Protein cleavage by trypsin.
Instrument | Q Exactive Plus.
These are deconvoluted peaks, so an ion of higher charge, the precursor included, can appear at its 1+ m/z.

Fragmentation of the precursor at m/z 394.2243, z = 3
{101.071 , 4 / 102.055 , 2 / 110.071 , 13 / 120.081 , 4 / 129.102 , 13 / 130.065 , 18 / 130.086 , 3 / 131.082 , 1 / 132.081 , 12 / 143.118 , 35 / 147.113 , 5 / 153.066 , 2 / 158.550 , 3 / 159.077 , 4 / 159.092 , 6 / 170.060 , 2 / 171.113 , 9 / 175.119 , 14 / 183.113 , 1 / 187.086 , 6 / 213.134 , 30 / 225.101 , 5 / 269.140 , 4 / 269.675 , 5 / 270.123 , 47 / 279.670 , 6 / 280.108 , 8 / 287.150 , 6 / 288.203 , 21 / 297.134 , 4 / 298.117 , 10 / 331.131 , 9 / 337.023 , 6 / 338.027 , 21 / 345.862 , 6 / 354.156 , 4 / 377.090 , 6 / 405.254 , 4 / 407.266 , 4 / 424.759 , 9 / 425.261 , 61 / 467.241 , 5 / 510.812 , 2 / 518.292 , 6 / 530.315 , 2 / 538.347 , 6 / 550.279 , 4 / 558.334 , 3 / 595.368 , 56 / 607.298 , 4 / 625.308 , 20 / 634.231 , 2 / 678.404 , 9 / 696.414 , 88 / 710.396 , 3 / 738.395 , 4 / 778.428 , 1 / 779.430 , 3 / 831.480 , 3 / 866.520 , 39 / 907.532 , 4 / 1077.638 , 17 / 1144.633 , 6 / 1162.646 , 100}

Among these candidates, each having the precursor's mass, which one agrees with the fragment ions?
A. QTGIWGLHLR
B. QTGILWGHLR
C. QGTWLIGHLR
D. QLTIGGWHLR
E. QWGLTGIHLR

The answer is E, QWGLTGIHLR. How many b and y ions match? 7 for A, 4 for B, 5 for C, 4 for D and 10 for E.

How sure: firm, 99%
Fragment ions: a1 = 101.071, immonium H = 110.071, internal TG-CO = 131.082, internal GL-CO = 143.118, internal TG = 159.077, immonium W = 159.092, internal GL = 171.113, y1 = 175.119, y3++ = 213.134, y4++ = 269.675, a2 = 287.150, y2 = 288.203, b2-H2O = 297.134, b2-NH3 = 298.117, b3-H2O = 354.156, y7++ = 405.254, y8-H2O++ = 424.759, y3 = 425.261, b4-H2O = 467.241, y9-NH3++ = 518.292, y4 = 538.347, y5 = 595.368, b6-H2O = 625.308, y6-H2O = 678.404, y6 = 696.414, b7-H2O = 738.395, y8 = 866.520